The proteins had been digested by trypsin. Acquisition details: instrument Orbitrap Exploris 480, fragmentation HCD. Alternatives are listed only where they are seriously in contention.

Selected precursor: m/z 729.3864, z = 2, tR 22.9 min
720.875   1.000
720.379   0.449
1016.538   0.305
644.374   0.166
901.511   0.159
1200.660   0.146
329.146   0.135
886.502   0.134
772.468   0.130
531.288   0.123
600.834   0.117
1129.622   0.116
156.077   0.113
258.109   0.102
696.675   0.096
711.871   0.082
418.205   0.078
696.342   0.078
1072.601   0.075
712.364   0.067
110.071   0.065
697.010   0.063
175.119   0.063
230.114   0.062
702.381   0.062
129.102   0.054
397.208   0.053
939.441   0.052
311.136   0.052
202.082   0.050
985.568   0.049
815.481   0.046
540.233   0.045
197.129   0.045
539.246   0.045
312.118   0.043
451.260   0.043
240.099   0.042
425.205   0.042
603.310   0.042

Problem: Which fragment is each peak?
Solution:
m/z 175.12: y1 +R
m/z 418.21: y3 +NE
m/z 531.29: y4 +L
m/z 644.37: y5 +L
m/z 772.47: y6 +K
m/z 901.51: y7 +E
m/z 451.26: y7++
m/z 1016.54: y8 +D
m/z 1129.62: y9 +I
m/z 1200.66: y10 +A
m/z 600.83: y10++
m/z 258.11: b2 +QE
m/z 329.15: b3 +A
m/z 240.10: b2-H2O
m/z 311.14: b3-H2O
m/z 312.12: b3-NH3
m/z 425.21: b4-NH3
m/z 539.25: b5-H2O
m/z 540.23: b5-NH3
m/z 230.11: a2
m/z 720.38: precursor-H2O++
m/z 720.88: precursor-NH3++

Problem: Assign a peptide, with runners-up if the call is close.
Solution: QEAIDEKLLNER
Posterior probability: 0.99

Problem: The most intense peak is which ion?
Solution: That peak, m/z 720.875, is precursor-NH3++: the whole peptide after loss of ammonia.

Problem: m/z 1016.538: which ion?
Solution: m/z 1016.538 = y8; the last 8 residues (DEKLLNER), charge 1+.

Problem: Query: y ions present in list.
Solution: y1, y3, y4, y5, y6, y7, y8, y9 and y10.